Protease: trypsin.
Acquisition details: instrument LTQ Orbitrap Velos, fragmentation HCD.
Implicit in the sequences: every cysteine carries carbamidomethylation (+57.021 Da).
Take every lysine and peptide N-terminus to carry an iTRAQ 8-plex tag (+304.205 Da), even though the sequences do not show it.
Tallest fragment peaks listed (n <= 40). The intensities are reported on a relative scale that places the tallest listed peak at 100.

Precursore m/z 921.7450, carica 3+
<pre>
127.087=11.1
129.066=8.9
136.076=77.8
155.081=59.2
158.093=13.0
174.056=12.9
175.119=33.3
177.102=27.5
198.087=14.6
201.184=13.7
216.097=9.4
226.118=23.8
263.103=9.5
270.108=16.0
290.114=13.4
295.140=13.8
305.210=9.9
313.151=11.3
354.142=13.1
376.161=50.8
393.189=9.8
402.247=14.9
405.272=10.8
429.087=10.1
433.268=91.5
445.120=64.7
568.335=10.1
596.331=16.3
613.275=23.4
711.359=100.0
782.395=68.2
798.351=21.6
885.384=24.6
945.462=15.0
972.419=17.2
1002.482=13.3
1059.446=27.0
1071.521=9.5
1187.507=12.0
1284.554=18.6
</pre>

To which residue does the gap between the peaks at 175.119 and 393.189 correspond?
Observed 218.070, residue mass 218.069, matched to tryptophan (W) with dioxidation.

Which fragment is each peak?
ion	m/z
y1 +R	175.119
y2 +W(diox)	393.189
y4 +GY	613.275
y6 +GQ	798.351
y7 +S	885.384
y8 +S	972.419
y9 +S	1059.446
y11 +GA	1187.507
y12 +P	1284.554
b1 +Q	433.268
b2 +Y	596.331
b3 +D	711.359
b4 +A	782.395
b5 +Y	945.462
b6 +G	1002.482
y1-NH3	158.093
y2-NH3	376.161
a1	405.272
a2	568.335
internal-PG-CO	127.087
internal-AG	129.066
internal-PG	155.081
internal-GSA-H2O	198.087
internal-GSA	216.097
internal-PGA	226.118
internal-FD	263.103
internal-DPG	270.108
internal-PGAS	313.151
imm. Y	136.076
tag ion	305.210

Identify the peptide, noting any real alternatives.
QYDAYGSAGFDPGASSSGQGYW(diox)R
Confidence in the match: 90%
Next best: -

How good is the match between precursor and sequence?
The mass error is -0.7 ppm, as the calculated m/z is 921.7457.